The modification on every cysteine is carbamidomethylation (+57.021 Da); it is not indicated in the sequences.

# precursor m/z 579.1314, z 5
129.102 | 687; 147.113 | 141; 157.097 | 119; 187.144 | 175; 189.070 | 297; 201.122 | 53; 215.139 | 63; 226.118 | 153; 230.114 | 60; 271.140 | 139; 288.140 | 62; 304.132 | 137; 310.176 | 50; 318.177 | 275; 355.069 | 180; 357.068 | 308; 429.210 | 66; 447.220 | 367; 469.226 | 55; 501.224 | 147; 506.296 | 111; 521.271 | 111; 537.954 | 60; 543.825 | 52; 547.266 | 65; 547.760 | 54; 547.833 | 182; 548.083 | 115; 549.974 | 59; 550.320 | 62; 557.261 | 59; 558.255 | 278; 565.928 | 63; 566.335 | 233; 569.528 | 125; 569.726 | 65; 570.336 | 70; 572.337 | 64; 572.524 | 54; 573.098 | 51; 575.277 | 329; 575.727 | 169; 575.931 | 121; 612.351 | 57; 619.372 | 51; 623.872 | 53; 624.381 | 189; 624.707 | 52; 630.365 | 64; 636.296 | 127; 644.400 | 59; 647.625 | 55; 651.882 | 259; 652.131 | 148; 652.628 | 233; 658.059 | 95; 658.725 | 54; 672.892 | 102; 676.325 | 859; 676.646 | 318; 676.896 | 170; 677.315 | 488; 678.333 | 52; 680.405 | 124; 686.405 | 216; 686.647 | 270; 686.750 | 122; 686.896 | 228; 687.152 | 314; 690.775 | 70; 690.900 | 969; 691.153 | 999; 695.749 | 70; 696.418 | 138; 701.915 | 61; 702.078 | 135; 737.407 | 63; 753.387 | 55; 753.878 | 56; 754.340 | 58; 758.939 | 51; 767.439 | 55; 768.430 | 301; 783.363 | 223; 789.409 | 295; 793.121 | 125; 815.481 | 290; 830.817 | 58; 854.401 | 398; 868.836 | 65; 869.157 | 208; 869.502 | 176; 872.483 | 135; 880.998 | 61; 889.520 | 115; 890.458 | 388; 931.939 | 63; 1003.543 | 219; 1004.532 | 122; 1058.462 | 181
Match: MGVNIVKRKLAAHDNLKLTITQEGNK, almost certain, 99%
Modifications: none
Chemical formula: C125H219N39O37S
Theoretical neutral mass: 2890.6175 Da
Mass error: +1.1 ppm
Explained intensity: 32%
Bonds covered: 16 of 25
Source protein: Fatty acid-binding protein, intestinal (FABP2, P12104)
Position in protein: 22-47
Neutral mass: 2890.621 Da
What each peak is: y1+ 147.11, y3+ 318.18, y4+ 447.22, y5+ 575.28, y6+ 676.33, y7+ 789.41, y8+ 890.46, y9+ 1003.54, y13++ 737.41, y21+++ 793.12, y22+++ 830.82, y23+++ 868.84, b2+ 189.07, b3+ 288.14, b14++ 767.44, b15+++ 549.97, b16++ 881.00, b17+++ 630.37, y1-H2O+ 129.10, y4-H2O+ 429.21, y5-H2O+ 557.26, y5-NH3+ 558.26, b16-NH3++ 872.48, parent-NH3^5 575.73, int GVN 271.14, parent-NH3^5 13C 575.93

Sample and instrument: The sample was obtained from Homo sapiens. Digestion protease: trypsin. The fragments were produced by HCD.